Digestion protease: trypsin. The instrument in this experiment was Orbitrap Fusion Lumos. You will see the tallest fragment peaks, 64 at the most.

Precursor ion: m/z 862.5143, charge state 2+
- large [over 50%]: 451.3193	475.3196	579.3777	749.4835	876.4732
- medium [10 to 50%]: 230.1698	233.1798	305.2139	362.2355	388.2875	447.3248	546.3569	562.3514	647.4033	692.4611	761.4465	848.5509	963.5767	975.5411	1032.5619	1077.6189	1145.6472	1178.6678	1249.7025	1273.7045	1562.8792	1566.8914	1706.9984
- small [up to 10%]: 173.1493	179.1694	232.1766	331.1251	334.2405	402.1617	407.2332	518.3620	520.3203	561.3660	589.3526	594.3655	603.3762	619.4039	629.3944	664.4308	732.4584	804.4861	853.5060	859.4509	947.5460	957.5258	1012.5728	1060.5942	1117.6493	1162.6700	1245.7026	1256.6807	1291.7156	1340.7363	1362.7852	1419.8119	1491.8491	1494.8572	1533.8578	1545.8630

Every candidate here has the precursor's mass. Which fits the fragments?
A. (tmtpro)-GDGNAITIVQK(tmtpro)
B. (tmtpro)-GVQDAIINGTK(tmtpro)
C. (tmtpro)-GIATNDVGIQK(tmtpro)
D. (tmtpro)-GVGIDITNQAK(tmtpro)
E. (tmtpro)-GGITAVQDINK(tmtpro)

Candidate C: (tmtpro)-GIATNDVGIQK(tmtpro).

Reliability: near certain, 99%
Peaks accounted for: b6 (876.47) | y1 (451.32) | y4 (749.48) | y2 (579.38) | b2 (475.32) | b1 (362.24) | b8 (1032.56) | y5 (848.55) | b3 (546.36) | b7 (975.54) | whole tag (305.21) | b9 (1145.65) | a2 (447.32) | b4 (647.40) | b5 (761.45) | b10 (1273.70) | y2-NH3 (562.35) | y7 (1077.62) | y3 (692.46) | y6 (963.58) | y9 (1249.70) | y8 (1178.67) | a9 (1117.65) | a7 (947.55) | y2-H2O (561.37) | prec-H2O^2 (853.51) | a3 (518.36) | int. ATND (402.16) | b4-H2O (629.39) | a1 (334.24) | y10 (1362.79) | b6-NH3 (859.45) | b10-NH3 (1256.68) | a10 (1245.70) | y4-NH3 (732.46) | y7-NH3 (1060.59) | int. TND (331.13) | b7-H2O (957.53)